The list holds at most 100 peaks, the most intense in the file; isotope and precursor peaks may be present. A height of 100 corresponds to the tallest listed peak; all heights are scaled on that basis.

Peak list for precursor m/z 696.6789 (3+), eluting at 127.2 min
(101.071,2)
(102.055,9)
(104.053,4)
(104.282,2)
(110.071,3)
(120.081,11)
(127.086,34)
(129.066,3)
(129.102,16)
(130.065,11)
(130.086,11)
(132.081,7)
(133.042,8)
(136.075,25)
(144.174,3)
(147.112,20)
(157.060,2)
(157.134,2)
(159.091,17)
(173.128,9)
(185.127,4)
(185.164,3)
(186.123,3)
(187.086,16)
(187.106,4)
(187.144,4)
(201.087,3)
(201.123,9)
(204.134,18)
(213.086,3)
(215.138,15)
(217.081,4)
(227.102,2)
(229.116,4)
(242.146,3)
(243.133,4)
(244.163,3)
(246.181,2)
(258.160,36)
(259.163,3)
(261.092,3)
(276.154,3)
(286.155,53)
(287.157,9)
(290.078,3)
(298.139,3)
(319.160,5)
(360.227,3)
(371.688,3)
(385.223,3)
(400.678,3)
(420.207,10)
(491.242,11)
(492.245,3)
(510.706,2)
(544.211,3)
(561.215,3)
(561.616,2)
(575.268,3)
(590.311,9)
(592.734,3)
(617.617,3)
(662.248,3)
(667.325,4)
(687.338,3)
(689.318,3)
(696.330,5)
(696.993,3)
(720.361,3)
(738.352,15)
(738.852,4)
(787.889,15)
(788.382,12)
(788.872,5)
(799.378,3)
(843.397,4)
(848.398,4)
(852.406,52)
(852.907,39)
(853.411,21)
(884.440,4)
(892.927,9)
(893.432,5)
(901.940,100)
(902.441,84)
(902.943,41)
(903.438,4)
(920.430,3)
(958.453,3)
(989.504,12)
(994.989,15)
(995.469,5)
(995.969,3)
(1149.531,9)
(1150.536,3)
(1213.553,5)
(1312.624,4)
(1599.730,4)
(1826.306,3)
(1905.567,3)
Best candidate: VWVEVVRDGEAEEVATN[Deamidated]GK
Confidence: 99%
Formula: C90H142N24O33
Error: -1.1 ppm
Matched intensity: 65%
Cleavages seen: 11 of 18
From protein: Protein-arginine deiminase type-2 (PADI2, Q9Y2J8)
Residues: 48-66
Protein's organism: Homo sapiens
Measured neutral mass: 2087.015 Da
Residues the ladder does not order: V1-W2, V6-A11
Fragment assignments:
147.112 → y1
204.134 → y2
319.160 → y3
420.207 → y4
491.242 → y5
590.311 → y6
848.398 → y8
738.352 → y14 2+
787.889 → y15 2+
852.406 → y16 2+
901.940 → y17 2+
286.155 → b2
385.223 → b3
129.102 → y1-H2O
130.086 → y1-NH3
186.123 → y2-H2O
187.106 → y2-NH3
843.397 → y16-H2O 2+
892.927 → y17-H2O 2+
258.160 → a2
201.087 → int. EA
201.123 → int. VE-CO
217.081 → int. TN[Deamidated]
229.116 → int. VE
102.055 → Imm-E
159.091 → Imm-W
259.163 → a2 iso1
287.157 → b2 iso1
492.245 → y5 iso1
738.852 → y14 2+ iso1
852.907 → y16 2+ iso1
853.411 → y16 2+ iso2
893.432 → y17-H2O 2+ iso1
902.441 → y17 2+ iso1
902.943 → y17 2+ iso2
903.438 → y17 2+ iso3

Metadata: Species of origin: Homo sapiens. Sample details: material: colorectal tissue, microdissected cells (FFPE); clinical group: normal mucosa. MS/MS fragmentation: HCD.